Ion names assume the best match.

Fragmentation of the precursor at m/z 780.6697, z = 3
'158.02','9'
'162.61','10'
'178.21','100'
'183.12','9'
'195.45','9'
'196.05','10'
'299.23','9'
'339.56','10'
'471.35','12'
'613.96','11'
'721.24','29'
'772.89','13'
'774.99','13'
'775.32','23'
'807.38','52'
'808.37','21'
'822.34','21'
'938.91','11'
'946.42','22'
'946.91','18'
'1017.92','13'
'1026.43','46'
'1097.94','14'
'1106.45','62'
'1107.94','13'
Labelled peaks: y6 822.34, y13^2+ 807.38, y15^2+ 946.42, y16^2+ 1026.43, y17^2+ 1106.45, y16-17^2+ 1017.92, y17-17^2+ 1097.94, prec-17^3+ 774.99, prec-17^3+ isotope 775.32
Shortlist:
- KC[+57.0215]C[+57.0215]YDGVRINHDETC[+57.0215]EQR	0.90
Mods: carbamidomethylation on C2, carbamidomethylation on C3 and carbamidomethylation on C15 | Formula: C92H146N32O34S3 | Precursor error: +1.3 ppm | Matched intensity: 47% | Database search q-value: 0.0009 | Observed mass: 2338.987 Da

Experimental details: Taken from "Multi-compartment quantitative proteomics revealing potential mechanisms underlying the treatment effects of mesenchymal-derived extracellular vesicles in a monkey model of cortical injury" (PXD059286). Material from Macaca mulatta was analysed. Conditions of this sample: material: depleted plasma; health: cortical injury of primary motor cortex; time: 14 days after injury (before second infusion). Enzyme: trypsin. For these measurements the instrument was Orbitrap Fusion Lumos and fragmentation was done by HCD.